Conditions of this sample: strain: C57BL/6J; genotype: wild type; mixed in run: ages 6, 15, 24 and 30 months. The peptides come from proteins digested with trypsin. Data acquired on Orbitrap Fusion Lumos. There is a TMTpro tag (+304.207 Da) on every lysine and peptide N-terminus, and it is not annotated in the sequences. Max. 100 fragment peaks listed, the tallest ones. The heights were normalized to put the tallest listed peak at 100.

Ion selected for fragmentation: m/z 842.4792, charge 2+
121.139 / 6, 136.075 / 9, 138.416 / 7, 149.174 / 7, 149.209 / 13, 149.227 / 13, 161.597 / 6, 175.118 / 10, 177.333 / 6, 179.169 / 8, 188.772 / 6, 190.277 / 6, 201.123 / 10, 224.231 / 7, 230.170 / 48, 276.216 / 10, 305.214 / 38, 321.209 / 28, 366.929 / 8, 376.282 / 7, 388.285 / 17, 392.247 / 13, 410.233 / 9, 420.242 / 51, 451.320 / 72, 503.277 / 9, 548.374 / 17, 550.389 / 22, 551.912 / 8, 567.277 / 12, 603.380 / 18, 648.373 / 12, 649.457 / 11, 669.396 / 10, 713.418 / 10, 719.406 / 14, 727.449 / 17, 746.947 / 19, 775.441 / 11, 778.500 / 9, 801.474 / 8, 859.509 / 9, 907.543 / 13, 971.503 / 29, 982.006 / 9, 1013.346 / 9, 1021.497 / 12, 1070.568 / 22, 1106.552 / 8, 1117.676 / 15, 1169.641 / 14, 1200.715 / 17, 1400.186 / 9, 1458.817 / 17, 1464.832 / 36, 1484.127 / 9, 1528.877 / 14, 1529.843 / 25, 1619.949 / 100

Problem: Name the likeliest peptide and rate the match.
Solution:
  DM[+15.9949]PLEEVVK (confidence 99%)

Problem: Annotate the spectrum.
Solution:
- 305.214: cleaved tag
- 392.247: a1
- 420.242: b1
- 451.320: y1
- 503.277: b2-CH4SO
- 550.389: y2
- 567.277: b2
- 649.457: y3
- 713.418: b4-CH4SO
- 778.500: y4
- 907.543: y5
- 971.503: b6-CH4SO
- 1070.568: b7-CH4SO
- 1117.676: y7
- 1169.641: b8-CH4SO
- 1200.715: y8-CH4SO

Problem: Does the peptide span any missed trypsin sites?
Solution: No.

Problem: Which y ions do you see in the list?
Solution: y1, y2, y3, y4, y5 and y7.

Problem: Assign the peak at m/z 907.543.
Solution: It is y5 at m/z 907.543: the last 5 residues (EEVVK), charge 1+.

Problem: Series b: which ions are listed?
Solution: b1 and b2.